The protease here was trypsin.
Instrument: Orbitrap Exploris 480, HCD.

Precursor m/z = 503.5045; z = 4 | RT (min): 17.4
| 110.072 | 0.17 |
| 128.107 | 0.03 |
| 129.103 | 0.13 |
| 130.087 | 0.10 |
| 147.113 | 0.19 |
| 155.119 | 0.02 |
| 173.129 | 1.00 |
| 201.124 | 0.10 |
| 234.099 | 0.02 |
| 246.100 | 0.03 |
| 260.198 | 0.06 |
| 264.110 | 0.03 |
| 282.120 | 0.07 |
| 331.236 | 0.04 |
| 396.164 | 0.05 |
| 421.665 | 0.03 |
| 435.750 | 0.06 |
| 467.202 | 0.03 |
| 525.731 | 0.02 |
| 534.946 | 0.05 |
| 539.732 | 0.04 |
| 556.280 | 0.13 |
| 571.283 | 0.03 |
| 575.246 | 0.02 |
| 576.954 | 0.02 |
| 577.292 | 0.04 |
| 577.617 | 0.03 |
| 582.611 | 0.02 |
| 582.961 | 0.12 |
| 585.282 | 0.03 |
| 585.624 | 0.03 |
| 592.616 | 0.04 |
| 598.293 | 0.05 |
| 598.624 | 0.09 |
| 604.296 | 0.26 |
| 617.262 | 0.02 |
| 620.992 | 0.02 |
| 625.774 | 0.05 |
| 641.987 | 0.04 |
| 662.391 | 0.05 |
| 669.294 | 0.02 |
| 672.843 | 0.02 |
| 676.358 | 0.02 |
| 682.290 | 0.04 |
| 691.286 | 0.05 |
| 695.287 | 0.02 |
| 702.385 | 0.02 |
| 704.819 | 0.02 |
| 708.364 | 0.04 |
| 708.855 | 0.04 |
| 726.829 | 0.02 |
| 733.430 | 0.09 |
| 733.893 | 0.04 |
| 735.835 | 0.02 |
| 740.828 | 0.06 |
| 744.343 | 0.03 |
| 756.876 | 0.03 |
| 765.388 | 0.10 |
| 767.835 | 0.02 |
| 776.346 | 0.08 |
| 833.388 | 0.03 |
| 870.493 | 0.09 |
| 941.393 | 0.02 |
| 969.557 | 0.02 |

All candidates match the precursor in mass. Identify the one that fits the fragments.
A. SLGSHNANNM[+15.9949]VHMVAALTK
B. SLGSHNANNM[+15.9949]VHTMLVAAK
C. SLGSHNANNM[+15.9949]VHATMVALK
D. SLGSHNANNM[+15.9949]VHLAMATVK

Best fit: C

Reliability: 99%
Fragment ions: y1 +K (147.113) | y2 +L (260.198) | y3 +A (331.236) | y6 +TMV (662.391) | y7 +A (733.430) | y8 +H (870.493) | y8^2 (435.750) | y9 +V (969.557) | y12^2 +NNM[+15.9949] (672.843) | y13^2 +A (708.364) | y14^2 +N (765.388) | y15^3 +H (556.280) | y16^3 +S (585.282) | y17^3 +G (604.296) | y18^3 +L (641.987) | b2 +SL (201.124) | y1-H2O (129.103) | y1-NH3 (130.087) | y14-NH3^2 (756.876) | a2 (173.129) | internal GSH-H2O (264.110) | internal GSH (282.120) | internal GSHN (396.164) | imm(H) (110.072)